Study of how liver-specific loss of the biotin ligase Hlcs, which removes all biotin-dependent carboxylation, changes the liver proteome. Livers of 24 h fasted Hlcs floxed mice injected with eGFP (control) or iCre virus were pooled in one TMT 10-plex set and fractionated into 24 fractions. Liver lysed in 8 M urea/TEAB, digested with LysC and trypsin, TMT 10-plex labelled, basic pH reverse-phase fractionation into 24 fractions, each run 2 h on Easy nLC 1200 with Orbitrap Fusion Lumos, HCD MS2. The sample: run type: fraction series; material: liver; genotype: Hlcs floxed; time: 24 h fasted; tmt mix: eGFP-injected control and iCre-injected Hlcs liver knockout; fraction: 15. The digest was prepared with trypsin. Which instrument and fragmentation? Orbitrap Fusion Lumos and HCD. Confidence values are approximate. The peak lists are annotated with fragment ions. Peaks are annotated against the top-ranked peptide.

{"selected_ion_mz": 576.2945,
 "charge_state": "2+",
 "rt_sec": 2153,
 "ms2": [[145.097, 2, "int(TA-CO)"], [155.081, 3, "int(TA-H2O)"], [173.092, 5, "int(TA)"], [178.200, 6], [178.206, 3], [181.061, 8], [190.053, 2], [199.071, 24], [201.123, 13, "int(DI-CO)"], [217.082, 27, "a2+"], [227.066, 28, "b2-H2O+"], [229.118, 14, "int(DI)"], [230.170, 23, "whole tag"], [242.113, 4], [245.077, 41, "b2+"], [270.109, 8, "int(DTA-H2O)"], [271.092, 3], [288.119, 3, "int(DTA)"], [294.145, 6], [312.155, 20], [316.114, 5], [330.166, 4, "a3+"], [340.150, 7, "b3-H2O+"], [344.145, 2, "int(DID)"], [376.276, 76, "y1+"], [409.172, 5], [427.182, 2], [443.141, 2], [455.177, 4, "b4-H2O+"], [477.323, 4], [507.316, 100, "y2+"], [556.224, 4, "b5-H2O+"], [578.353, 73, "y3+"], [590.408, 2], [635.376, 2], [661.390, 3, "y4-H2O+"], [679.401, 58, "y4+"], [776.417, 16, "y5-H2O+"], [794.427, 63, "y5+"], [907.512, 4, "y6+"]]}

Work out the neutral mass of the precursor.
Applying (m/z − 1.00728) × 2 yields 1150.574 Da.

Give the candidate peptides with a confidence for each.
1) EDIDTAMK(+229.16) | firm

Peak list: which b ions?
b2.

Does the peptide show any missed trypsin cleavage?
No.

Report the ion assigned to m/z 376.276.
The peak at m/z 376.276 comes from y1+, that is, the last residue (K), charge 1+.

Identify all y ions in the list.
y1, y2, y3, y4, y5 and y6.